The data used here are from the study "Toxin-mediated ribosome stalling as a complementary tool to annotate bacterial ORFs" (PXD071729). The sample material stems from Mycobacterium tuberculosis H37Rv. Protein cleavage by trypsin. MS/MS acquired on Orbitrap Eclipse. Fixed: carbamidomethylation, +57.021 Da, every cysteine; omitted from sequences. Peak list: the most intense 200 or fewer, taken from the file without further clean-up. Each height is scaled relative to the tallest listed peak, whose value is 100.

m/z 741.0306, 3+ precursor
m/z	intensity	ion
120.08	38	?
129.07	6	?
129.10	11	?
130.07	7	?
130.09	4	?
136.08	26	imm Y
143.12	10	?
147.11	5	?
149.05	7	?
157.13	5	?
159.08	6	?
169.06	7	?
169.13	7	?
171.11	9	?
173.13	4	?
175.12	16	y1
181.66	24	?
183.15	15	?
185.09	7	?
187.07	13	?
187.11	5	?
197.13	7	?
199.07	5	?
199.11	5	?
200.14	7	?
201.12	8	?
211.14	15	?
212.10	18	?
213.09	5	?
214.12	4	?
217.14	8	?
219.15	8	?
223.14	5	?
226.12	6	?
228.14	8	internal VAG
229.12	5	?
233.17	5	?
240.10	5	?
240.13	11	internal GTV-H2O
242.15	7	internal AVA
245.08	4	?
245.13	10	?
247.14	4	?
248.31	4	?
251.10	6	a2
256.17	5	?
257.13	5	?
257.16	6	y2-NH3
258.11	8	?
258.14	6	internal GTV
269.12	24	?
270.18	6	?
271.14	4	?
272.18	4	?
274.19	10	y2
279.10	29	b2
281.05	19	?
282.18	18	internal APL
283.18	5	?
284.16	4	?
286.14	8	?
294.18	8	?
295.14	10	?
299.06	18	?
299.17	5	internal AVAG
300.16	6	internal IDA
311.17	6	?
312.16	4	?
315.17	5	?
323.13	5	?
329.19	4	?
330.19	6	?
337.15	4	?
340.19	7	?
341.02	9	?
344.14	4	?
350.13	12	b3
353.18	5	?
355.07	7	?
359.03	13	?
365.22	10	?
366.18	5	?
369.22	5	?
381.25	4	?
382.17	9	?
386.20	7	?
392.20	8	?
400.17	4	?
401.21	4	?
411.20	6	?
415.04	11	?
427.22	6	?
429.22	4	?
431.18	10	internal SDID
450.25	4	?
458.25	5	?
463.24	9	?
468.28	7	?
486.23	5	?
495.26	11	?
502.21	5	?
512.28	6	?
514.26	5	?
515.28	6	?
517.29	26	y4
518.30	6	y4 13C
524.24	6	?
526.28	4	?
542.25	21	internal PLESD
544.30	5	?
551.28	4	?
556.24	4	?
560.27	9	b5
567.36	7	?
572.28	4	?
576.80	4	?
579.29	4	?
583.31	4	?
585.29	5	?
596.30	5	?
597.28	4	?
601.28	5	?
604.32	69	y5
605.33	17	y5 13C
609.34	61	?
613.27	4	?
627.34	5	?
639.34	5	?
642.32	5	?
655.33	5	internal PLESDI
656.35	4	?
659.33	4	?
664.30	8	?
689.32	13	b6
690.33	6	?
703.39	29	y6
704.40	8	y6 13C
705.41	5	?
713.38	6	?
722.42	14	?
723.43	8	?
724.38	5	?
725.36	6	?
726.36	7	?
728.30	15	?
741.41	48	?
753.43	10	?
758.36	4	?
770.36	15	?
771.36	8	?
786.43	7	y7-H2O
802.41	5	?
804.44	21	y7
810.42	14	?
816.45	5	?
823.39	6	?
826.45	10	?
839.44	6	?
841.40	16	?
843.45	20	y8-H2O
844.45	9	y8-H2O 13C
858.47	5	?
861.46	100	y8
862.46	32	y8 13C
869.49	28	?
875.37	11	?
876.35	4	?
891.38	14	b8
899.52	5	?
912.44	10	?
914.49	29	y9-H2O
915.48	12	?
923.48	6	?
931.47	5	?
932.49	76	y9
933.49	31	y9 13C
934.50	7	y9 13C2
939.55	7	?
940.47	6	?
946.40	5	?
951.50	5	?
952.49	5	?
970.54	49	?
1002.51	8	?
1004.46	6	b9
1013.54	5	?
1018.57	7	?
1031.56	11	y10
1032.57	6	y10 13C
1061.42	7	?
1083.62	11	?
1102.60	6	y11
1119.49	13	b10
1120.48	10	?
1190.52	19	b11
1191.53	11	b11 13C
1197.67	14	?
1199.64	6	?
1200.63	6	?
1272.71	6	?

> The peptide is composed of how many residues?
It contains 21 residues.

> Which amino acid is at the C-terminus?
Arginine, i.e. R.

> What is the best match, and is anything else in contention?
YDAPLESDIDAVAGTVSGWVR (99%)
Probably co-isolated: EGVNLTFLPFFAK, 2+, precursor 741.90. Ions: y1 147.11, b2 187.07, b3 286.14, y3 365.22, y5 609.34, y6 722.42, y7 869.49, y8 970.54, y9 1083.62, y10 1197.67